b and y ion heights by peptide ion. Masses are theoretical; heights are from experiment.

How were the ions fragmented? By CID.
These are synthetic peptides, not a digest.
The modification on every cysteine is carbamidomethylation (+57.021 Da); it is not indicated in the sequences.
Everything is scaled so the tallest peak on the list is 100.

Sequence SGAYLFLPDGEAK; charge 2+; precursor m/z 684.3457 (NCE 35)
216.10		2 [b3]
218.15		1 [y2]
347.19		1 [y3]
365.19		1 [y7^2]
379.16		11 [b4]
404.21		3 [y4]
492.25		41 [b5]
519.24		2 [y5]
576.80		14 [y10^2]
612.32		5 [y11^2]
616.29		88 [y6]
639.31		36 [b6]
729.38		61 [y7]
752.40		56 [b7]
849.45		1 [b8]
876.45		100 [y8]
964.48		1 [b9]
989.53		31 [y9]
1021.50		1 [b10]
1150.54		7 [b11]
1152.59		6 [y10]
1221.58		3 [b12]
1223.63		1 [y11]

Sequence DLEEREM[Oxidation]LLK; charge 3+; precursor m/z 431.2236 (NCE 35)
147.11		1 [y1]
187.14		1 [y3^2]
229.12		17 [b2]
260.20		1 [y2]
322.16		1 [b5^2]
325.18		1 [y5^2]
358.16		3 [b3]
373.28		2 [y3]
386.68		1 [b6^2]
403.23		4 [y6^2]
460.19		1 [b7^2]
467.75		27 [y7^2]
487.20		1 [b4]
516.74		3 [b8^2]
520.32		1 [y4]
532.28		100 [y8^2]
573.28		2 [b9^2]
588.82		1 [y9^2]
643.30		1 [b5]
649.36		1 [y5]
772.35		1 [b6]
919.38		1 [b7]
1032.47		1 [b8]

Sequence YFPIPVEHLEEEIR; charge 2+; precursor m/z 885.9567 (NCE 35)
288.20		4 [y2]
311.14		9 [b2]
408.19		7 [b3]
417.25		2 [y3]
463.24		1 [y7^2]
492.25		1 [b8^2]
521.28		6 [b4]
546.29		3 [y4]
577.30		1 [y9^2]
613.32		1 [b10^2]
618.33		1 [b5]
625.82		79 [y10^2]
675.33		3 [y5]
682.36		1 [y11^2]
717.40		2 [b6]
730.89		91 [y12^2]
742.36		1 [b12^2]
788.41		4 [y6]
804.43		9 [y13^2]
846.44		2 [b7]
925.47		11 [y7]
983.50		1 [b8]
1054.52		9 [y8]
1096.58		2 [b9]
1153.58		2 [y9]
1225.63		2 [b10]
1250.64		100 [y10]
1354.67		2 [b11]
1363.72		4 [y11]
1460.77		12 [y12]
1483.71		4 [b12]
1596.79		2 [b13]
1607.84		1 [y13]

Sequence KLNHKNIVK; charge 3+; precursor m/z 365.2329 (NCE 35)
147.11		30 [y1]
237.16		5 [y4^2]
242.19		1 [b2]
246.18		7 [y2]
247.15		7 [b4^2]
301.21		41 [y5^2]
311.20		32 [b5^2]
356.23		91 [b3]
368.22		1 [b6^2]
369.73		6 [y6^2]
424.76		15 [b7^2]
426.76		12 [y7^2]
473.31		40 [y4]
474.29		100 [b8^2]
483.30		82 [y8^2]
493.29		12 [b4]
601.40		6 [y5]
735.43		1 [b6]
848.51		1 [b7]

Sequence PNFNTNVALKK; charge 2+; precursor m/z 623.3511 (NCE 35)
212.10		36 [b2]
275.21		17 [y2]
359.17		20 [b3]
387.25		1 [y7^2]
388.29		12 [y3]
444.27		1 [y8^2]
459.33		26 [y4]
473.21		15 [b4]
517.80		23 [y9^2]
550.30		6 [b10^2]
558.40		24 [y5]
574.26		4 [b5]
574.82		88 [y10^2]
672.44		22 [y6]
688.30		8 [b6]
773.49		35 [y7]
787.37		15 [b7]
858.41		12 [b8]
887.53		70 [y8]
971.49		25 [b9]
1034.60		100 [y9]
1099.59		24 [b10]
1148.64		19 [y10]

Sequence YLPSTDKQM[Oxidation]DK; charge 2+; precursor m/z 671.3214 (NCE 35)
262.14		1 [y2]
277.15		3 [b2]
374.21		1 [b3]
403.21		1 [b7^2]
409.18		1 [y3]
441.21		1 [y7^2]
461.24		1 [b4]
467.24		1 [b8^2]
484.72		1 [y8^2]
533.25		100 [y9^2]
537.23		2 [y4]
562.29		1 [b5]
589.79		2 [y10^2]
598.27		1 [b10^2]
665.33		3 [y5]
677.31		1 [b6]
780.36		1 [y6]
805.41		1 [b7]
881.40		2 [y7]
933.47		1 [b8]
968.44		2 [y8]
1065.49		16 [y9]
1080.50		1 [b9]
1195.53		1 [b10]

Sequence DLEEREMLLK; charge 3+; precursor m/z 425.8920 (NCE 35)
147.11		2 [y1]
187.14		3 [y3^2]
229.12		14 [b2]
252.66		1 [y4^2]
260.20		2 [y2]
317.19		1 [y5^2]
322.16		2 [b5^2]
358.16		2 [b3]
373.28		6 [y3]
386.68		1 [b6^2]
395.24		6 [y6^2]
459.76		23 [y7^2]
487.20		1 [b4]
504.32		9 [y4]
508.74		6 [b8^2]
524.28		100 [y8^2]
565.28		3 [b9^2]
580.82		4 [y9^2]
633.36		1 [y5]
643.30		1 [b5]
772.35		1 [b6]
789.47		1 [y6]
903.39		1 [b7]
1016.47		1 [b8]

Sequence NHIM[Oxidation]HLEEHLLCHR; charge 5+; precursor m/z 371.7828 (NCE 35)
126.56		1 [b2^2]
156.59		1 [y2^2]
158.07		1 [y3^3]
175.12		6 [y1]
183.10		3 [b3^2]
217.10		1 [b5^3]
233.46		2 [y5^3]
236.61		2 [y3^2]
252.11		9 [b2]
256.62		1 [b4^2]
279.15		9 [y6^3]
293.15		11 [y4^2]
312.18		6 [y2]
322.16		16 [y7^3]
325.15		8 [b5^2]
340.82		4 [b8^3]
349.69		45 [y5^2]
365.18		100 [y8^3]
365.19		100 [b3]
381.69		5 [b6^2]
386.51		6 [b9^3]
402.87		21 [y9^3]
418.22		3 [y6^2]
424.20		2 [b10^3]
446.21		16 [b7^2]
448.56		19 [y10^3]
461.90		2 [b11^3]
472.21		10 [y3]
482.74		6 [y7^2]
497.57		4 [y11^3]
510.73		3 [b8^2]
512.23		1 [b4]
515.24		3 [b12^3]
535.27		1 [y12^3]
547.26		5 [y8^2]
579.26		4 [b9^2]
580.95		1 [y13^3]
585.29		4 [y4]
603.81		1 [y9^2]
635.80		1 [b10^2]
649.29		2 [b5]
672.34		1 [y10^2]
692.35		1 [b11^2]
698.38		1 [y5]
745.85		1 [y11^2]
762.37		1 [b6]
772.36		1 [b12^2]
835.44		1 [y6]
891.41		1 [b7]
1020.46		1 [b8]

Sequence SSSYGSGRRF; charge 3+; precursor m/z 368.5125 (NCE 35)
166.09		2 [y1]
175.07		9 [b2]
262.10		1 [b3]
268.16		1 [y4^2]
311.67		1 [y5^2]
322.19		1 [y2]
340.19		6 [y6^2]
391.68		1 [b8^2]
421.72		10 [y7^2]
465.23		100 [y8^2]
469.73		3 [b9^2]
478.29		2 [y3]
508.75		11 [y9^2]
535.31		1 [y4]
569.22		1 [b6]
622.34		1 [y5]

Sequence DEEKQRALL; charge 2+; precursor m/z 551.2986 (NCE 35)
245.08		45 [b2]
245.19		45 [y2]
251.61		1 [b4^2]
316.22		1 [y3]
364.74		17 [y6^2]
374.12		17 [b3]
393.69		12 [b6^2]
429.21		100 [b7^2]
429.26		100 [y7^2]
472.32		43 [y4]
485.75		64 [b8^2]
493.79		55 [y8^2]
502.21		3 [b4]
600.38		60 [y5]
630.27		6 [b5]
728.48		28 [y6]
786.37		7 [b6]
857.41		24 [b7]
857.52		24 [y7]
970.50		3 [b8]
986.56		1 [y8]

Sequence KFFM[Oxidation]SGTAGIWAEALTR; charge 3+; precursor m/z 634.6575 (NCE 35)
195.13		1 [y3^2]
212.12		1 [b3^2]
276.17		30 [y2]
276.17		30 [b2]
295.17		1 [y5^2]
329.16		1 [b5^2]
330.69		1 [y6^2]
389.25		28 [y3]
408.19		2 [b7^2]
423.73		47 [y7^2]
443.71		4 [b8^2]
460.29		27 [y4]
472.22		7 [b9^2]
480.27		7 [y8^2]
508.78		5 [y9^2]
528.76		45 [b10^2]
544.30		3 [y10^2]
570.27		9 [b4]
589.33		63 [y5]
594.82		3 [y11^2]
621.80		74 [b11^2]
657.31		57 [b5]
657.32		57 [b12^2]
660.37		59 [y6]
666.85		2 [y13^2]
714.33		4 [b6]
721.84		37 [b13^2]
740.37		6 [y14^2]
757.36		58 [b14^2]
813.90		100 [y15^2]
813.90		100 [b15^2]
815.38		7 [b7]
846.45		71 [y7]
864.43		38 [b16^2]
886.41		10 [b8]
887.44		6 [y16^2]
943.43		16 [b9]
959.53		2 [y8]
1016.55		4 [y9]
1056.52		34 [b10]
1188.64		1 [y11]
1242.60		1 [b11]
1313.63		1 [b12]
1442.68		1 [b13]

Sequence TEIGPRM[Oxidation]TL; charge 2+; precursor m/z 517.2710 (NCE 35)
231.10		53 [b2]
233.15		2 [y2]
317.17		2 [y5^2]
327.68		1 [b6^2]
344.18		19 [b3]
345.68		1 [y6^2]
380.18		1 [y3]
401.20		8 [b7^2]
401.20		8 [b4]
402.23		100 [y7^2]
451.72		17 [b8^2]
466.75		2 [y8^2]
498.26		1 [b5]
536.29		1 [y4]
633.34		22 [y5]
654.36		2 [b6]
690.36		81 [y6]
801.39		4 [b7]
803.44		48 [y7]
902.44		2 [b8]
932.49		1 [y8]

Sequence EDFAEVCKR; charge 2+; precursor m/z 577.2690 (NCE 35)
175.12		4 [y1]
245.08		6 [b2]
281.66		1 [y4^2]
303.21		4 [y2]
346.18		7 [y5^2]
381.70		8 [y6^2]
392.15		6 [b3]
455.23		100 [y7^2]
463.18		32 [b4]
463.24		32 [y3]
490.21		1 [b8^2]
512.75		12 [y8^2]
562.31		35 [y4]
592.22		3 [b5]
691.29		36 [b6]
691.36		36 [y5]
762.39		29 [y6]
851.32		1 [b7]
909.46		7 [y7]
979.42		2 [b8]
1024.49		1 [y8]

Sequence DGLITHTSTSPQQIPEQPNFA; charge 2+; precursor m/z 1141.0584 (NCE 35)
351.17		1 [y3]
399.22		1 [b4]
448.22		11 [y4]
500.27		1 [b5]
507.25		1 [b10^2]
576.28		2 [y5]
637.33		1 [b6]
705.32		1 [y6]
738.38		3 [b7]
740.38		1 [b14^2]
802.37		67 [y7]
825.41		2 [b8]
853.42		1 [b16^2]
891.43		1 [y16^2]
915.46		8 [y8]
917.45		1 [b17^2]
926.46		4 [b9]
941.95		1 [y17^2]
998.49		1 [y18^2]
1013.49		8 [b10]
1023.00		3 [b19^2]
1043.52		2 [y9]
1083.54		2 [y20^2]
1096.53		14 [b20^2]
1110.54		2 [b11]
1171.57		1 [y10]
1238.60		2 [b12]
1268.63		15 [y11]
1355.66		6 [y12]
1366.66		8 [b13]
1456.71		1 [y13]
1479.74		100 [b14]
1543.74		1 [y14]
1576.80		1 [b15]
1644.79		1 [y15]
1705.84		3 [b16]
1781.85		1 [y16]
1833.90		14 [b17]
1882.89		1 [y17]
1995.98		1 [y18]